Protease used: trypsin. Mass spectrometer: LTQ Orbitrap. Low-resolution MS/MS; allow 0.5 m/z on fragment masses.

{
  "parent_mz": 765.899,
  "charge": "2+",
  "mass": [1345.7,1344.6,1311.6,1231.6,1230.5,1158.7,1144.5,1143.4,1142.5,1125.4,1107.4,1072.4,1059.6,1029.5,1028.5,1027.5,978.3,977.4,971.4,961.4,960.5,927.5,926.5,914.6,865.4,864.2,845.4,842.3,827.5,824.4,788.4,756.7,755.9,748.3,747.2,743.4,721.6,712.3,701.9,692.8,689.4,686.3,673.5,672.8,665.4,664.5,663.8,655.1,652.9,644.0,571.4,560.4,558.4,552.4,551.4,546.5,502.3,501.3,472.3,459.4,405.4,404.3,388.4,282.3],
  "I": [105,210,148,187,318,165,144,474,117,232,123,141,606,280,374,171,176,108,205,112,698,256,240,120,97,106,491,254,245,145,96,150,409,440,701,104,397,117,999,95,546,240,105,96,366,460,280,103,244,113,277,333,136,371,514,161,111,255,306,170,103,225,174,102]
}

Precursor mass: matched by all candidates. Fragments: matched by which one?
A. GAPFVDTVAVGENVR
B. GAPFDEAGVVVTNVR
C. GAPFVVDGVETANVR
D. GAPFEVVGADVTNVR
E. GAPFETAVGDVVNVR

GAPFVVDGVETANVR, option C.

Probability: 99%
Interpreted peaks: 388.4 y3 | 459.4 y4 | 472.3 b5 | 560.4 y5 | 571.4 b6 | 686.3 b7 | 689.4 y6 | 701.9 y13++ | 743.4 b8 | 788.4 y7 | 824.4 b9-H2O | 827.5 y8-H2O | 842.3 b9 | 845.4 y8 | 960.5 y9 | 961.4 y9 M+1 | 971.4 b10 | 1059.6 y10 | 1072.4 b11 | 1125.4 b12-H2O | 1143.4 b12 | 1144.5 b12 M+1 | 1158.7 y11